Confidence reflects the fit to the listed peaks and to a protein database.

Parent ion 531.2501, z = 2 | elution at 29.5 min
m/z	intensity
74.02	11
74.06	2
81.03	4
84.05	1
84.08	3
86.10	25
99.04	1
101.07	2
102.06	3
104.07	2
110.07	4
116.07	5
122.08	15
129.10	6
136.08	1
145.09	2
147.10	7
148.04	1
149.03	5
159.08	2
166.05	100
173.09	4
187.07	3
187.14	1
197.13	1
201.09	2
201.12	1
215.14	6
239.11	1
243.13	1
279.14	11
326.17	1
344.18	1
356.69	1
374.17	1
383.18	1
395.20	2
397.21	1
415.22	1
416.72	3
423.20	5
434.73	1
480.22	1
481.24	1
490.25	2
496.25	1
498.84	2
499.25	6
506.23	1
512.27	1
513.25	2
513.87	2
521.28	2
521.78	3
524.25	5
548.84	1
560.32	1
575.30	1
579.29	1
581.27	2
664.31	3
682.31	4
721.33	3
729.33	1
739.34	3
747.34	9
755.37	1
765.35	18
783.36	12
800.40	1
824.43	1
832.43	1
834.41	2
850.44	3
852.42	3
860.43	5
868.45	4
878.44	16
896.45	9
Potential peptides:
  GEVHTGTTIM[+15.9949]: very strong
Modified residues: oxidation on M10; Calculated monoisotopic mass: 1060.4859 Da; Error: -0.2 ppm; Explained intensity: 65%; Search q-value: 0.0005; Taxon: Homo sapiens; Precursor neutral mass: 1060.486 Da; Residues whose order the peaks leave open: G1-E2, V3-H4
Peak labels: 74.06 -> immonium T, 84.05 -> immonium E-H2O, 86.10 -> immonium L/I, 102.06 -> immonium E, 110.07 -> immonium H, 148.04 -> y1-H2O, 159.08 -> a2, 166.05 -> y1, 187.07 -> b2, 215.14 -> y2-CH4SO, 239.11 -> int(HT), 279.14 -> y2, 383.18 -> b8-H2O 2+, 395.20 -> a4, 423.20 -> b4, 496.25 -> a5, 499.25 -> precursor-CH4SO 2+, 506.23 -> b5-H2O, 524.25 -> b5, 575.30 -> y6-CH4SO, 581.27 -> b6, 664.31 -> b7-H2O, 682.31 -> b7, 755.37 -> a8, 765.35 -> b8-H2O, 783.36 -> b8, 868.45 -> a9, 878.44 -> b9-H2O, 896.45 -> b9

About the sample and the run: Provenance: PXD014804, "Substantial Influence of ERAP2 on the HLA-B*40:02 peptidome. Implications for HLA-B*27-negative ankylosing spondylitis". Sample source (organism): Homo sapiens. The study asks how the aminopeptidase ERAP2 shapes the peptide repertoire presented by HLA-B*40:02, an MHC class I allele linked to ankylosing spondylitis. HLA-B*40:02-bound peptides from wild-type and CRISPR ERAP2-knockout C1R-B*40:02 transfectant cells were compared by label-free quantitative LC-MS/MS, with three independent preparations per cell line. Sample conditions: strain: HMy2.C1R transfected with HLA-B*40:02; material: B lymphoblastoid cells; extract: HLA class I-bound peptides (W6/32 immunoaffinity, acid elution). The samples were not digested with a protease. Peptides were fragmented with HCD and the spectra were recorded on Q Exactive.